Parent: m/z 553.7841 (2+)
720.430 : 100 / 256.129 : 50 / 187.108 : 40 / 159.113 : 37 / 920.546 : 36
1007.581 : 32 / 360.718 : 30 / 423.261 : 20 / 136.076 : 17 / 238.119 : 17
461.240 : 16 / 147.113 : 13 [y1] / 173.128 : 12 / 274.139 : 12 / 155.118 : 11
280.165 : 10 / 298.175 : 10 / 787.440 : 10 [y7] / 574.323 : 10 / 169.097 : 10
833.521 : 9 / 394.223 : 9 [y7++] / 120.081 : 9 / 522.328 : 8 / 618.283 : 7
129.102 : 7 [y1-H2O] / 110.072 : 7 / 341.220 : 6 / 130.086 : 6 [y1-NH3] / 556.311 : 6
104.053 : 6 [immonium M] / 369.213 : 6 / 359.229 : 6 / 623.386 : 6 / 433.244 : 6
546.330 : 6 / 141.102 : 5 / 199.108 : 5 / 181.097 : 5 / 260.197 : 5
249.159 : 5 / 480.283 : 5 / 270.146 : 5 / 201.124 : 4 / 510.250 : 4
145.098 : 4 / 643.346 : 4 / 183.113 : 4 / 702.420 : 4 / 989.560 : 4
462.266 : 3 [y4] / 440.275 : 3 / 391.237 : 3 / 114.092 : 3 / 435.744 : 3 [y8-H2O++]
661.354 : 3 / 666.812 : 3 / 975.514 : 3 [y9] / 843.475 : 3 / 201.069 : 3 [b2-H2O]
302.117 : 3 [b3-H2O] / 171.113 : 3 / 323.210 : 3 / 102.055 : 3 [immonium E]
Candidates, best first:
1. MSTPVEVLCK - probable
Molecular formula: C47H83N11O15S2 | Error: +2.3 ppm | Source protein: Casein kinase I isoform alpha (Csnk1a1, Q8BK63) | Species: Mus musculus | Neutral mass: 1105.554 Da | Stretches of unproven order: S2-T3, P4-E6, V7-C9
Looks chimeric with: VSSLPTVYLK (2+, m/z 553.83): b2 (187.108) | y2 (260.197) | b3 (274.139) | y3 (423.261) | y4 (522.328) | y6 (720.430) | y8 (920.546) | y9 (1007.581)

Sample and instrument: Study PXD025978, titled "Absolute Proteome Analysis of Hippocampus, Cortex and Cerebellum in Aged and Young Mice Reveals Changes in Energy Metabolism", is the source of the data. The sample was obtained from Mus musculus. Conditions of this sample: strain: C57BL/10J; extract: SDS lysate, MED FASP LysC and trypsin digest. The enzyme used for digestion was trypsin. Fragmentation: HCD; instrument: Q Exactive HF.